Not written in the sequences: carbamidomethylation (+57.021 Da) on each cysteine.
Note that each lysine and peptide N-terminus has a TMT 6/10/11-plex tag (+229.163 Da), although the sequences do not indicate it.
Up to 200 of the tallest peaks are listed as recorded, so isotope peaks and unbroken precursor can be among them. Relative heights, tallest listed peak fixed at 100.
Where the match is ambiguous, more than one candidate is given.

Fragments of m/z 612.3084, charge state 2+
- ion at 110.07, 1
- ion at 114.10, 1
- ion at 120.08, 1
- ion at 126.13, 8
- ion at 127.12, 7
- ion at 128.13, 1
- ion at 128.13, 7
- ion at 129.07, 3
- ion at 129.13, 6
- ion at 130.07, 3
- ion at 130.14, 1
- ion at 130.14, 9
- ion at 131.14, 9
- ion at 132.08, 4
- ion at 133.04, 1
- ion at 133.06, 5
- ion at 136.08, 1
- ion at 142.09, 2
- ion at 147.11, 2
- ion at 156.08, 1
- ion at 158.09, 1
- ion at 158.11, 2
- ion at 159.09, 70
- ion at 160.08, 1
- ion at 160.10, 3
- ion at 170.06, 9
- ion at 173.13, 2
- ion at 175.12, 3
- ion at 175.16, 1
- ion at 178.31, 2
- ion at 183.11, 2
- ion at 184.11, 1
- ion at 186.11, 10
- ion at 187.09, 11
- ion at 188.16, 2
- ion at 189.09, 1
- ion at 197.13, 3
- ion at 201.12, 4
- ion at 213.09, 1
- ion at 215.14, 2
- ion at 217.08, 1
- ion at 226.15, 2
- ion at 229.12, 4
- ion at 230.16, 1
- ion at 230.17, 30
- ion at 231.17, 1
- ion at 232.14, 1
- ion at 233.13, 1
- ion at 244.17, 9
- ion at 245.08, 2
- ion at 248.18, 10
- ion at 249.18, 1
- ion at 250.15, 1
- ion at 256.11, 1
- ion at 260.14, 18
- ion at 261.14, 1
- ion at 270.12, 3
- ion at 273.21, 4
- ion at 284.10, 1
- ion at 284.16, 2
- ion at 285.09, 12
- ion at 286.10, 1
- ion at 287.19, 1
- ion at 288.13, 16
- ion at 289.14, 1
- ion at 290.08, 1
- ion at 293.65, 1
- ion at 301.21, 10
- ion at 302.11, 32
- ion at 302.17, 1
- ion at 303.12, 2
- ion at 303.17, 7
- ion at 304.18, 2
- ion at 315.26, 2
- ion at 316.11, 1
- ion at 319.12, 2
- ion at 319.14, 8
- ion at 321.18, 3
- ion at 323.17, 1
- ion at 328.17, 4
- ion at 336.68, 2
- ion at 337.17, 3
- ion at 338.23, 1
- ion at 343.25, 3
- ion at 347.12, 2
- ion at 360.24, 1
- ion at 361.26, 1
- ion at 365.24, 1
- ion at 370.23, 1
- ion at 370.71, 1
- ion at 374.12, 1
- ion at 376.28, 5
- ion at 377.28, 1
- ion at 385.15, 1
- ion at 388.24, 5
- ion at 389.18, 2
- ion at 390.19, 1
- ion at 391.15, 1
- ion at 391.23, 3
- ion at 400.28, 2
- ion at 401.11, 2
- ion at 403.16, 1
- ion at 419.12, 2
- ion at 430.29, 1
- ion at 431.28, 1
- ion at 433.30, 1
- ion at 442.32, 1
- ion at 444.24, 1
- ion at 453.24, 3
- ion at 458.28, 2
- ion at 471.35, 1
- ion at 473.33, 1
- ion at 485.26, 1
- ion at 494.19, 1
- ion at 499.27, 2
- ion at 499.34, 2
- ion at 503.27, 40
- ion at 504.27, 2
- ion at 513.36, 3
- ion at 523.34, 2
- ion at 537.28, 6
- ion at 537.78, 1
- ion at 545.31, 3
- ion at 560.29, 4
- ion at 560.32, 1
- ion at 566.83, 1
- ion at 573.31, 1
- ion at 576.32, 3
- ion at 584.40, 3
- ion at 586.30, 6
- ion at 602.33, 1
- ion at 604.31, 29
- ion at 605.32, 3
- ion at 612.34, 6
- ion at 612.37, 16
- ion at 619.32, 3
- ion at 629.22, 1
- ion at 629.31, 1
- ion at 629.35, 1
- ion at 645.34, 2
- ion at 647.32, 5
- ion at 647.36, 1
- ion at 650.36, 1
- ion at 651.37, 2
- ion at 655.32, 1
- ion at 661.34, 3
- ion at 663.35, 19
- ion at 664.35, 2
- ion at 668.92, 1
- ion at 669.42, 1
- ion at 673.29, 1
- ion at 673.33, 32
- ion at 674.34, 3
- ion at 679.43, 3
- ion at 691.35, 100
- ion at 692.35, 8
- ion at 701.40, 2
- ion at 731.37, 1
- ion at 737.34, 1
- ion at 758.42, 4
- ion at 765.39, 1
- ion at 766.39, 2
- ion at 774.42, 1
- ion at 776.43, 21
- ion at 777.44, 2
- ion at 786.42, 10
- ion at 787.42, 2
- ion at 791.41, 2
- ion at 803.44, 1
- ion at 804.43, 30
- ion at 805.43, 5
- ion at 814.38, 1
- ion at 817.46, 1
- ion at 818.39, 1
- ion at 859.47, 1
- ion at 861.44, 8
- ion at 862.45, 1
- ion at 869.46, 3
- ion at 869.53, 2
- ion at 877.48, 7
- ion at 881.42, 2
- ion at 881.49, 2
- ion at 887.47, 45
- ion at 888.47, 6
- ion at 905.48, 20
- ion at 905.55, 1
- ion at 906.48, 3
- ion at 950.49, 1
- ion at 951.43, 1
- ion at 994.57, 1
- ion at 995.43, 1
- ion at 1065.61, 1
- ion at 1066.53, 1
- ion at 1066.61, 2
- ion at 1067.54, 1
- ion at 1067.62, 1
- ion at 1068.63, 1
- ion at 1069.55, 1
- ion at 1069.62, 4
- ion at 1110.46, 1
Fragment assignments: y1 +N (133.06) | y2 +W (319.14) | b1 +A (301.21) | b2 +S (388.24) | b3 +D (503.27) | b4 +T (604.31) | b5 +S (691.35) | b6 +I (804.43) | b7 +T (905.48) | y2-NH3 (302.11) | y3-NH3 (403.16) | b2-H2O (370.23) | b3-H2O (485.26) | b4-H2O (586.30) | b5-H2O (673.33) | b6-H2O (786.42) | b7-H2O (887.47) | a1 (273.21) | a2 (360.24) | a4 (576.32) | a5 (663.35) | a6 (776.43) | a7 (877.48) | int(SI-CO) (173.13) | int(SI-H2O) (183.11) | int(TS) (189.09) | int(IT-H2O) (197.13) | int(SI) (201.12) | int(IT) (215.14) | int(DT) (217.08) | int(TW-CO) (260.14) | int(TW-H2O) (270.12) | int(TSI-H2O) (284.16) | int(TW) (288.13) | int(TSI) (302.17) | int(SDTS) (391.15) | immonium W (159.09) | intact tag (230.17) | reporter ion (126.13) | reporter ion (127.12) | reporter ion (128.13) | reporter ion (128.13) | reporter ion (129.13) | reporter ion (130.14) | reporter ion (130.14) | reporter ion (131.14) | immonium W M+1 (160.10) | intact tag M+1 (231.17) | int(TW-CO) M+1 (261.14) | int(TW) M+1 (289.14) | y2-NH3 M+1 (303.12) | b3 M+1 (504.27) | b4 M+1 (605.32) | a5 M+1 (664.35) | b5-H2O M+1 (674.34) | b5 M+1 (692.35) | a6 M+1 (777.44) | b6-H2O M+1 (787.42) | b6 M+1 (805.43) | b7-H2O M+1 (888.47) | b7 M+1 (906.48)
Best candidate: ASDTSITWN
Match probability: 99%
Close rivals: none
Calculated mass: 1222.6033 Da
Mass error: -0.8 ppm
Share of listed intensity explained: 68%
Bonds covered: 8 of 8
Neutral mass: 1222.602 Da
Cleavage: one end was not made by the enzyme

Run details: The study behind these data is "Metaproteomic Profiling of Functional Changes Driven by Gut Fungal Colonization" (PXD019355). Source species: Mus musculus. Jejunal tissue lysed by bead-beating, trypsin digested, TMT 6-plex labelled, C18 nanoLC 120 min gradient, Orbitrap Fusion Lumos with MS2 and MS3 (SPS) acquisition. Conditions of this sample: material: jejunal tissue. Protease for the digest: trypsin. Instrument: Orbitrap Fusion Lumos (fragmentation by HCD).